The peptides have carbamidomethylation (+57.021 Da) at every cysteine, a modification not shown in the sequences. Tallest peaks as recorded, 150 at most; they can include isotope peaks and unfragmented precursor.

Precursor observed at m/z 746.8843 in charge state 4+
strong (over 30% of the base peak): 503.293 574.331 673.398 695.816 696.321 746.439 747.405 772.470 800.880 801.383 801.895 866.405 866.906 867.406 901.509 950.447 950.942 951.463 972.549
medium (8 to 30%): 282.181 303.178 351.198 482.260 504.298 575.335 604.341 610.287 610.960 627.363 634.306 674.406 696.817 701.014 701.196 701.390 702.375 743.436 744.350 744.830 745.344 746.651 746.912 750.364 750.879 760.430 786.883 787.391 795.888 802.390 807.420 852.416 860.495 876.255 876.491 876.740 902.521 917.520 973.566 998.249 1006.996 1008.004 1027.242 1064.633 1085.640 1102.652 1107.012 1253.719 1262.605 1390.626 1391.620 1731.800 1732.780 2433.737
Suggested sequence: MPAPHAFHSADVEPLMPALAEVVASLQR
Confidence: 90%
Modified residues: none
Precursor error: +1.1 ppm
Matched intensity: 62%
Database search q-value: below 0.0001
Fragment ions:
* 282.181 = internal-PAL
* 303.178 = y2
* 482.260 = internal-PALAE
* 503.293 = y4
* 504.298 = y4 isotope
* 574.331 = y5
* 575.335 = y5 isotope
* 610.287 = b17+++
* 627.363 = y12++
* 673.398 = y6
* 674.406 = y6 isotope
* 695.816 = b13++
* 696.321 = b13++ isotope
* 696.817 = b13++ 2nd isotope
* 744.350 = b14++
* 772.470 = y7
* 800.880 = b15++
* 801.383 = b15++ isotope
* 866.405 = b16++
* 866.906 = b16++ isotope
* 867.406 = b16++ 2nd isotope
* 901.509 = y8
* 902.521 = y8 isotope
* 950.447 = b18++
* 950.942 = b18++ isotope
* 972.549 = y9
* 1006.996 = b19++
* 1085.640 = y10
* 1107.012 = b21++
* 1253.719 = y12
* 1390.626 = b13
* 1391.620 = b13 isotope
* 1731.800 = b16

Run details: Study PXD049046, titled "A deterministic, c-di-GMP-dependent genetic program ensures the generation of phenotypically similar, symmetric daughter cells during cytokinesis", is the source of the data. The sample was prepared from Myxococcus xanthus. The study asks how the diguanylate cyclase DmxA is recruited to the cell division site in Myxococcus xanthus and how its cytokinesis-timed c-di-GMP burst yields phenotypically similar daughter cells. Proximity labelling with miniTurbo-tagged baits (DmxA, FtsK) versus an sfGFP-miniTurbo control was used in cephalexin-treated cells to find divisome partners. Conditions of this sample: material: cells; treatment: biotin 100 µM and cephalexin 35 µg/ml; time: 4 h; medium: 1% CTT liquid medium; extract: streptavidin enrichment of biotinylated proteins, on-bead tryptic digest. Digested with trypsin. Precursors were fragmented using HCD; instrument: Orbitrap Exploris 480.